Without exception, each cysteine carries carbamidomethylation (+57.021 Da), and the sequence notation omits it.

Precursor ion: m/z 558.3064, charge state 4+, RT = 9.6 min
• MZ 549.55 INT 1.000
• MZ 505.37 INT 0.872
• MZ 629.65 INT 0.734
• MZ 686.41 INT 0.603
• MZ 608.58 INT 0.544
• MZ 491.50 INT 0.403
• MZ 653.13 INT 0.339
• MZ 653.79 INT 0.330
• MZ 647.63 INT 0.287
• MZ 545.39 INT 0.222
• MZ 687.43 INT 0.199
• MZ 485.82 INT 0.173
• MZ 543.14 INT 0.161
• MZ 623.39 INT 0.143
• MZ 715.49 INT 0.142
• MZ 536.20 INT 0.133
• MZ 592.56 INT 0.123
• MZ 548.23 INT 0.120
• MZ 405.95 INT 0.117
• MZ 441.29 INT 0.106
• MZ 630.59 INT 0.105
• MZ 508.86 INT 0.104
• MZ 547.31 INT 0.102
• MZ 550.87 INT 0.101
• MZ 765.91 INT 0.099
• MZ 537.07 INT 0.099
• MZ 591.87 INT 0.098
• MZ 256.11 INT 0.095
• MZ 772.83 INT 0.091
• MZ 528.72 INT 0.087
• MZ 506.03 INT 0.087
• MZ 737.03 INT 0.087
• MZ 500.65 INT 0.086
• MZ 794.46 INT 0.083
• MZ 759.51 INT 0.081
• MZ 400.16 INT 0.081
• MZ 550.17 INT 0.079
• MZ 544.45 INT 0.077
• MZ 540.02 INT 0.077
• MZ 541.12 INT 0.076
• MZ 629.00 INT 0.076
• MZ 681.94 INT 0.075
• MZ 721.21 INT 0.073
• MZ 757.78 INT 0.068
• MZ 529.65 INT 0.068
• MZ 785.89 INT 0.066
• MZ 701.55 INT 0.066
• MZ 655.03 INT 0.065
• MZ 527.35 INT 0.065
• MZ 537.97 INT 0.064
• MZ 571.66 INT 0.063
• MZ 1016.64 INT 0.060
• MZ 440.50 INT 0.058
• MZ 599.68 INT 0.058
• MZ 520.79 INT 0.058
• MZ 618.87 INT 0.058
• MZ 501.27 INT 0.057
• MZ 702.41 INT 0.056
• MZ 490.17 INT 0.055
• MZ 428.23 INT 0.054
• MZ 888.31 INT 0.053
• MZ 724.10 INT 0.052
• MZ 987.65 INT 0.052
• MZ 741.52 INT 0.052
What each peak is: y12++ (608.58); y14+++ (491.50); y17+++ (591.87); y18+++ (629.65); y19+++ (653.13); b6 (545.39); b8 (759.51); b15++ (765.91); b16+++ (543.14); b20+++ (653.79); y11-H2O++ (550.87); b3-H2O (256.11); b6-H2O (527.35); y20+++ or b21+++ (686.41)
Call: SSVALSVDKKPTSTKPSSSAPR
Assignment confidence: almost certain
Lower-ranked matches: nothing close
Chemical formula: C94H164N28O34
Mass error: +0.0 ppm
Share of listed intensity explained: 39%
Backbone bonds with an ion: 9 of 21
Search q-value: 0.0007
Protein: Microtubule-associated protein 4 (Map4, Q5M7W5)
Species: Rattus norvegicus
Neutral mass: 2229.196 Da
Stretches of unproven order: S1-V3, V7-D8, P11-K15, S17-A20, P21-R22

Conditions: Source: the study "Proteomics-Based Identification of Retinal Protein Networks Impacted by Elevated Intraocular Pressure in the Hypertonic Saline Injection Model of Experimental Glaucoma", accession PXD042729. Taxon: Rattus norvegicus. Retinal protein extraction, reduction, alkylation and trypsin digestion; nanoLC on a 15 cm EASY-Spray PepMap C18 column with a 2 h gradient; data-dependent CID MS/MS on an LTQ Orbitrap Velos Pro; two technical repeats per sample. Experimental condition: strain: Brown Norway; material: retina; health: ocular hypertension; treatment: hypertonic saline episcleral vein injection; time: 3 weeks after ocular hypertension. Digestion protease: trypsin. Instrument: LTQ Orbitrap Velos. MS2 resolution: low (0.5 m/z tolerance).